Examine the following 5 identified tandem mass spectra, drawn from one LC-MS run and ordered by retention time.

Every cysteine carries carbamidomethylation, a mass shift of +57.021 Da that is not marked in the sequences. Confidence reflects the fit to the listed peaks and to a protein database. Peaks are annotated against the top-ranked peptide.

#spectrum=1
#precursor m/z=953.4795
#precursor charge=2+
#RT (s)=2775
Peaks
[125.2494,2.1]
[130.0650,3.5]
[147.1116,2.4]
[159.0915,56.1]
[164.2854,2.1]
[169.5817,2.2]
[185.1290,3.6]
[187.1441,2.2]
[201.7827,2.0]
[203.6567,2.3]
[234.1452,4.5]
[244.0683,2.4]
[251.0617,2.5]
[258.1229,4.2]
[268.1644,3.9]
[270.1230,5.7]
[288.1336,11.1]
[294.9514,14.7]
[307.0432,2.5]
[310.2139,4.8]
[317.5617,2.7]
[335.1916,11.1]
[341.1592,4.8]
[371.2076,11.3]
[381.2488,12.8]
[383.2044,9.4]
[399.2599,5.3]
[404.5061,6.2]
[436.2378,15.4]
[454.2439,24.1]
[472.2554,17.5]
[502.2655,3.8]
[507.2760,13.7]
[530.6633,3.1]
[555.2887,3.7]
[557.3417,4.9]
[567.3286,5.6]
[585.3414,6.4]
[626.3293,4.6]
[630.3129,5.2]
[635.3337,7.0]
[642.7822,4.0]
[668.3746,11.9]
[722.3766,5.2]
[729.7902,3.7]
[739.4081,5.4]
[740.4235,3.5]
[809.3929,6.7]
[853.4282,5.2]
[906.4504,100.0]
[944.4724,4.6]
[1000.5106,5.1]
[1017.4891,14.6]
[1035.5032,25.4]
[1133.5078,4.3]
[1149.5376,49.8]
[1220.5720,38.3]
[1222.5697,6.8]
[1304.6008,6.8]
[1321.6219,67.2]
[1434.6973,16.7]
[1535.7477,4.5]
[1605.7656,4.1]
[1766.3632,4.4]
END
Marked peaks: y1+ at 147.1116, Imm-W at 159.0915, b2+ at 185.1290, y2+ at 234.1452, int(AW) at 258.1229, int(WT-H2O) at 270.1230, int(WT) at 288.1336, y3+ at 335.1916, b3+ at 371.2076, y4+ at 436.2378, b4-H2O+ at 454.2439, b4+ at 472.2554, int(WTLT) at 502.2655, y5+ at 507.2760, a5+ at 557.3417, b5-H2O+ at 567.3286, b5+ at 585.3414, y6+ at 635.3337, b6-H2O+ at 668.3746, y7+ at 722.3766, b7-H2O+ at 739.4081, y8+ at 809.3929, y9+ at 906.4504, prec-H2O++ at 944.4724, b9+ at 1000.5106, y10-H2O+ at 1017.4891, y10+ at 1035.5032, y11+ at 1149.5376, y12+ at 1220.5720, y13-NH3+ at 1304.6008, y13+ at 1321.6219, y14+ at 1434.6973, y15+ at 1535.7477
Sequence: LAWTLTANQ(+0.98)PSSQATTSK (90%); or LAWTLTAN(+0.98)QPSSQATTSK (10%)
Too few site-determining ions to place the modification firmly.
Mass error: -1.8 ppm
Intensity explained: 80%
Bonds covered: 16 of 17
Protein match: Gamma-tubulin complex component 3 (TUBGCP3, Q96CW5)
Organism: Homo sapiens

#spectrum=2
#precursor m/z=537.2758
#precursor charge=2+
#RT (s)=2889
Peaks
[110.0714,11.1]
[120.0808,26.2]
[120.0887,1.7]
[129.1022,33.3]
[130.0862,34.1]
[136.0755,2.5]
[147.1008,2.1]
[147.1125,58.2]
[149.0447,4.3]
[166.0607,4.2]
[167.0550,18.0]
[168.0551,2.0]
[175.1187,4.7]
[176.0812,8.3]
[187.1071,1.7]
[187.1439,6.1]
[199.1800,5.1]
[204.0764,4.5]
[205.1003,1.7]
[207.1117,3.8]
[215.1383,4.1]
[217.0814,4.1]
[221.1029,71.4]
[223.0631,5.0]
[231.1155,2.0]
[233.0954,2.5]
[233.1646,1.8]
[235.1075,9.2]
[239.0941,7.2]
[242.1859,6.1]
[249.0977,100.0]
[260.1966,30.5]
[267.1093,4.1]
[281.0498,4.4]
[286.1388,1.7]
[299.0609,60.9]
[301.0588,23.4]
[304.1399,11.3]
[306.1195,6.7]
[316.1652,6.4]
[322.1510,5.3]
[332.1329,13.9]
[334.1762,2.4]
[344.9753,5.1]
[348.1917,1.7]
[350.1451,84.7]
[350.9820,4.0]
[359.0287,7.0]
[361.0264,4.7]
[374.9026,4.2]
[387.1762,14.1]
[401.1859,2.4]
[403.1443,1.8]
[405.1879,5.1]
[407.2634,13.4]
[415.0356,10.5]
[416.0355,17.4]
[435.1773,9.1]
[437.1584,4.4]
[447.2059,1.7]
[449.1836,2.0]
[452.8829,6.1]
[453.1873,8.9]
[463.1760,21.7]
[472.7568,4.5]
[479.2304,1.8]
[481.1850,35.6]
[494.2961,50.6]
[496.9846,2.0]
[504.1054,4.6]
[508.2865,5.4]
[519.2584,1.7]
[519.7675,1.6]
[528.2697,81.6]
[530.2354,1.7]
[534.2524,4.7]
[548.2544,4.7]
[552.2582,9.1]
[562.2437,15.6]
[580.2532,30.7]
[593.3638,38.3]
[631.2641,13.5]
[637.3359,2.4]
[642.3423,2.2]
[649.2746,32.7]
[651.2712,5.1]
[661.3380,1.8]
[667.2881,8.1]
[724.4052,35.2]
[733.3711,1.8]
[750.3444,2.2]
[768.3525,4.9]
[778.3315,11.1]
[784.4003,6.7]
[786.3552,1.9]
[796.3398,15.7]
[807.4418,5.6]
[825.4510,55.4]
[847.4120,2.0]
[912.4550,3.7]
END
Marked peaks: Imm-H at 110.0714, Imm-F at 120.0808, y1-H2O+ at 129.1022, y1-NH3+ at 130.0862, y1+ at 147.1125, int(VS) at 187.1071, int(TM-CO) at 205.1003, int(SF-CO) at 207.1117, a2+ at 221.1029, int(MV) at 231.1155, int(TM) at 233.0954, int(SF) at 235.1075, y2-H2O+ at 242.1859, b2+ at 249.0977, y2+ at 260.1966, int(VSF-H2O) at 316.1652, a3+ at 322.1510, b3-H2O+ at 332.1329, int(VSF) at 334.1762, int(SFL) at 348.1917, b3+ at 350.1451, y3+ at 407.2634, a4+ at 453.1873, b4-H2O+ at 463.1760, y8-H2O++ at 472.7568, b4+ at 481.1850, y4+ at 494.2961, prec-H2O++ at 528.2697, a5+ at 552.2582, b5-H2O+ at 562.2437, b5+ at 580.2532, y5+ at 593.3638, b6-H2O+ at 649.2746, b6+ at 667.2881, y6+ at 724.4052, b7-H2O+ at 796.3398, y7-H2O+ at 807.4418, y7+ at 825.4510
Sequence: (-17.03)-QHTMVSFLK (99%)
Mass error: -0.5 ppm
Intensity explained: 72%
Bonds covered: 7 of 8
Protein match: Gamma-tubulin complex component 5 (TUBGCP5, Q96RT8)
Organism: Homo sapiens

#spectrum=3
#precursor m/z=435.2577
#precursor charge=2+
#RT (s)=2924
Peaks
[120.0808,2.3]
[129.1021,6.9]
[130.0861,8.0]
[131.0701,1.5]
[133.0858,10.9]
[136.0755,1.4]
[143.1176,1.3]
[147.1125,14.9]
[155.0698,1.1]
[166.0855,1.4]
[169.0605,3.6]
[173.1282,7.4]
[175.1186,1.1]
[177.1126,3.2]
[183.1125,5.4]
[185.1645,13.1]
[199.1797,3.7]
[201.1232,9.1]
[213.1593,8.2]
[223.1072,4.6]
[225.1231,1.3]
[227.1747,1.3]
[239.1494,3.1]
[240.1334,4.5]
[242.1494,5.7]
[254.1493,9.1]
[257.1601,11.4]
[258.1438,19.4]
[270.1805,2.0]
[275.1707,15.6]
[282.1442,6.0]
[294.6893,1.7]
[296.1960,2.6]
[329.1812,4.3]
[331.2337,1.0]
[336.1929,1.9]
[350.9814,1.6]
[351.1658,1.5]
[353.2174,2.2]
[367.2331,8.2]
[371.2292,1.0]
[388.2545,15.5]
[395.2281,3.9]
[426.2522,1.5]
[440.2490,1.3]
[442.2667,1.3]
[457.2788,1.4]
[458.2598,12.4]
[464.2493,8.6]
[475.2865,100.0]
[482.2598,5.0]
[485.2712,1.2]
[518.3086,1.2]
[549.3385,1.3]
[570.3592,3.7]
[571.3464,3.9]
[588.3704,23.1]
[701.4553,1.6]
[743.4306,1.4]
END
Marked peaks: y1-H2O+ at 129.1021, y1-NH3+ at 130.0861, y1+ at 147.1125, b2+ at 169.0605, int(LS-CO) at 173.1282, int(LS-H2O) at 183.1125, int(LL-CO) at 199.1797, int(LS) at 201.1232, int(LL) at 227.1747, int(LQ) at 242.1494, a3+ at 254.1493, y2-H2O+ at 257.1601, y2-NH3+ at 258.1438, y2+ at 275.1707, b3+ at 282.1442, y5++ at 294.6893, int(SLQ) at 329.1812, a4+ at 367.2331, y3-NH3+ at 371.2292, y3+ at 388.2545, b4+ at 395.2281, prec-H2O++ at 426.2522, int(LSLQ) at 442.2667, y4-H2O+ at 457.2788, y4-NH3+ at 458.2598, b5-H2O+ at 464.2493, y4+ at 475.2865, b5+ at 482.2598, y5-H2O+ at 570.3592, y5-NH3+ at 571.3464, y5+ at 588.3704, y6+ at 701.4553
Sequence: (-17.03)-QGLLSLQK (99%)
Mass error: -1.1 ppm
Intensity explained: 81%
Bonds covered: 6 of 7
Protein match: Gamma-tubulin complex component 2 (TUBGCP2, Q9BSJ2)
Organism: Homo sapiens

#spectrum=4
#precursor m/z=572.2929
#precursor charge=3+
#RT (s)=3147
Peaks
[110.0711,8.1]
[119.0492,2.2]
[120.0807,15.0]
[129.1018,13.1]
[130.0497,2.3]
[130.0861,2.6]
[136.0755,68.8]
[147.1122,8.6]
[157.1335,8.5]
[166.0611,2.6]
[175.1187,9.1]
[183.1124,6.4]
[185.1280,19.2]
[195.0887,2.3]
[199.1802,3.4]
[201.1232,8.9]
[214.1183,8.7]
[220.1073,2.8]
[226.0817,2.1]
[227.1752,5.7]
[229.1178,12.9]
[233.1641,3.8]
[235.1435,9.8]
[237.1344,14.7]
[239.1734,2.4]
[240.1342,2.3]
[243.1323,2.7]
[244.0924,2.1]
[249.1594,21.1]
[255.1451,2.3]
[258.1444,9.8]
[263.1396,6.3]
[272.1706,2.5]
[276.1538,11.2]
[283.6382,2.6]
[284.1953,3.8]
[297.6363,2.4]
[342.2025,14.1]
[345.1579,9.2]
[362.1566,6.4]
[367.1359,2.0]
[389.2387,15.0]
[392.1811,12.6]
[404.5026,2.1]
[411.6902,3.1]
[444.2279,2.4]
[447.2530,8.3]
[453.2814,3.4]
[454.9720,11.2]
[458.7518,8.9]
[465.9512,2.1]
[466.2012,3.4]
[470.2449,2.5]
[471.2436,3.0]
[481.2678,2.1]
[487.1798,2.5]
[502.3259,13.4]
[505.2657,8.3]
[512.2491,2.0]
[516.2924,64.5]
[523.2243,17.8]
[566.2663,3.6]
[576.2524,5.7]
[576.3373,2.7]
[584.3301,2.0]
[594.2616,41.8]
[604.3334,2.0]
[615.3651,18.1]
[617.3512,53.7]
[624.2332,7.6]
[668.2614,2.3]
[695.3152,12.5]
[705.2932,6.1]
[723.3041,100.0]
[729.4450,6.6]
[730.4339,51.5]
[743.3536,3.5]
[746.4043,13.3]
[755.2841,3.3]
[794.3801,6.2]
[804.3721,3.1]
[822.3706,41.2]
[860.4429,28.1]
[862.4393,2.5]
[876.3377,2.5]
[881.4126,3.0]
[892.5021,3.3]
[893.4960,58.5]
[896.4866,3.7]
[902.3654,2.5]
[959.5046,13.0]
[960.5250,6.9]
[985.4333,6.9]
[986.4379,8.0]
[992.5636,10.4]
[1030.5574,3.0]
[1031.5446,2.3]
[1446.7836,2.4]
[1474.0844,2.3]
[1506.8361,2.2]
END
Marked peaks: Imm-H at 110.0711, y1-H2O+ at 129.1018, y1-NH3+ at 130.0861, Imm-Y at 136.0755, y1+ at 147.1122, int(HG) at 195.0887, int(LL-CO) at 199.1802, int(EV-CO) at 201.1232, int(LL) at 227.1752, int(EV) at 229.1178, int(VY-CO) at 235.1435, b2+ at 237.1344, int(LQ(+0.98)) at 243.1323, int(DGA) at 244.0924, y2-H2O+ at 258.1444, int(VY) at 263.1396, y2+ at 276.1538, b7++ at 297.6363, int(IDL) at 342.2025, b8++ at 362.1566, int(HGGD) at 367.1359, y3+ at 389.2387, int(EVY) at 392.1811, b9++ at 411.6902, y7++ at 447.2530, b5+ at 466.2012, int(DLLQ(+0.98)) at 471.2436, y4+ at 502.3259, int(EVYI) at 505.2657, b6+ at 523.2243, a7+ at 566.2663, b7-H2O+ at 576.2524, b7+ at 594.2616, y5+ at 617.3512, b8-H2O+ at 705.2932, b8+ at 723.3041, y6+ at 730.4339, a9+ at 794.3801, b9-H2O+ at 804.3721, b9+ at 822.3706, y7+ at 893.4960, b10+ at 985.4333, b10+ 13C at 986.4379, y8+ at 992.5636
Sequence: VHGGDGAEVYIDLLQ(+0.98)K (99%)
Mass error: -0.3 ppm
Intensity explained: 64%
Bonds covered: 12 of 15
Protein match: Gamma-tubulin complex component 2 (TUBGCP2, Q9BSJ2)
Organism: Homo sapiens

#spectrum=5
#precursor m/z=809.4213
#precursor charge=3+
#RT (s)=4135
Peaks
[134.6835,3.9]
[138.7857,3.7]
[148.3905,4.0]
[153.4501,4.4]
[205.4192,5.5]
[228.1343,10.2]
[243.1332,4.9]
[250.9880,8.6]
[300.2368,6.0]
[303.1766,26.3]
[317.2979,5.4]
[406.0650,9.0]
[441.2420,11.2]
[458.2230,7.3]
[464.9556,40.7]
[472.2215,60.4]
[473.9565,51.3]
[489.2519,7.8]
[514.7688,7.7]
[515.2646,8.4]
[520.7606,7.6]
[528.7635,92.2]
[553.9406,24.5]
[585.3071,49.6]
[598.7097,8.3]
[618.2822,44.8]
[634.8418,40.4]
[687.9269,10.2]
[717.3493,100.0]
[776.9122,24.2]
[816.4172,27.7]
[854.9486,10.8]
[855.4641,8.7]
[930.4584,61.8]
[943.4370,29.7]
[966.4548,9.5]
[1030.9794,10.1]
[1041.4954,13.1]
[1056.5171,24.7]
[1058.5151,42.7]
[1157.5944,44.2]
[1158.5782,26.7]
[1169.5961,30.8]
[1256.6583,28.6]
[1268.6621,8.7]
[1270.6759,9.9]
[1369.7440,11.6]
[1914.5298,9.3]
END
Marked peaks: int(VQ) at 228.1343, y3+ at 303.1766, int(VVQN) at 441.2420, b8++ at 472.2215, b4+ at 489.2519, y10-H2O++ at 520.7606, b9++ at 528.7635, b10++ at 585.3071, y6+ at 618.2822, b11++ at 634.8418, y7+ at 717.3493, y8+ at 816.4172, b15++ at 854.9486, y9+ at 930.4584, b8+ at 943.4370, y10-NH3+ at 1041.4954, b9+ at 1056.5171, y10+ at 1058.5151, y11+ at 1157.5944, b10+ at 1169.5961, y12+ at 1256.6583, b11+ at 1268.6621, y13+ at 1369.7440
Sequence: HHLTPDNQLLVVQNVVAEDAGR at M+1 (90%)
Intensity explained: 72%
Bonds covered: 11 of 21
Protein match: Leucine-rich repeats and immunoglobulin-like domains protein 1 (LRIG1, Q96JA1)
Organism: Homo sapiens

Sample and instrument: The sample was obtained from Homo sapiens. Enzyme used for proteolysis: trypsin. Fragmentation | HCD.